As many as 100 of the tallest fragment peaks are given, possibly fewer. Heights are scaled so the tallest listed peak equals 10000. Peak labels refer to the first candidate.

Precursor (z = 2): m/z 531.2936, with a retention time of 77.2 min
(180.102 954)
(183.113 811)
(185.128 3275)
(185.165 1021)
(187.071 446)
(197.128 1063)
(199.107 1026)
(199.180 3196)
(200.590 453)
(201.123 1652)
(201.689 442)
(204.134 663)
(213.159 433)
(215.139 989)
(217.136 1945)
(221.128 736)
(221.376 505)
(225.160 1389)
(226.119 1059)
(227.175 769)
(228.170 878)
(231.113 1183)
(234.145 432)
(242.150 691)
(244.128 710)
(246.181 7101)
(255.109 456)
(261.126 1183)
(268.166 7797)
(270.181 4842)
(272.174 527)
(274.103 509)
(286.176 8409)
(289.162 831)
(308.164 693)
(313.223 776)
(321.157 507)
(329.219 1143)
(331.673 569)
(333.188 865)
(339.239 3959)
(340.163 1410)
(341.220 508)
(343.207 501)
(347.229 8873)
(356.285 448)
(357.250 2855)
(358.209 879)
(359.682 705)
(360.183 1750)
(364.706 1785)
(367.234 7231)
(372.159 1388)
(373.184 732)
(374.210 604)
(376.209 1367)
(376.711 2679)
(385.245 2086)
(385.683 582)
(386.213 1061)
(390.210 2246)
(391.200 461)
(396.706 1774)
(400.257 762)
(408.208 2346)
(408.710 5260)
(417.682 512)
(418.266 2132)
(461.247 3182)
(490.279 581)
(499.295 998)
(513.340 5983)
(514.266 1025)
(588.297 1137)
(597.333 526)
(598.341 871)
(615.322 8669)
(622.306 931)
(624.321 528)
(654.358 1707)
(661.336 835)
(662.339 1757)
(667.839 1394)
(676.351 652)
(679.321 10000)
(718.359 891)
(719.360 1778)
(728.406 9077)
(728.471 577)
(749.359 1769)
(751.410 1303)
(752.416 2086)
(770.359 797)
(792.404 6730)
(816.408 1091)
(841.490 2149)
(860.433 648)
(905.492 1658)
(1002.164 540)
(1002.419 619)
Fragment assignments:
* 289.162 = y2 +NR
* 390.210 = y3 +T
* 461.247 = y4 +A
* 679.321 = y6 +M[Oxidation]A
* 340.163 = y6++
* 792.404 = y7 +L
* 396.706 = y7++
* 905.492 = y8 +I
* 270.181 = b3 +GVI
* 373.184 = y3-NH3
* 615.322 = y6-CH4SO
* 308.164 = y6-CH4SO++
* 728.406 = y7-CH4SO
* 364.706 = y7-CH4SO++
* 841.490 = y8-CH4SO
* 654.358 = b7-H2O
* 499.295 = precursor-CH4SO++
Best candidate: GVILM[Oxidation]AATNR
Confidence: high
Matched intensity: 30%
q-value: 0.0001
From protein: ATP-dependent zinc metalloprotease FtsH (ftsH-1, Q8KG41)
Residues: 336-345
Species: Chlorobaculum tepidum
Precursor neutral mass: 1060.573 Da

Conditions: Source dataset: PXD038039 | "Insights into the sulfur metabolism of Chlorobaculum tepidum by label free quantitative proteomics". In terms of species, the sample is from Chlorobaculum tepidum TLS. Conditions of this sample: material: whole cell lysate; time: 20 hours post incubation. The protease here was trypsin. Spectra were acquired by HCD fragmentation.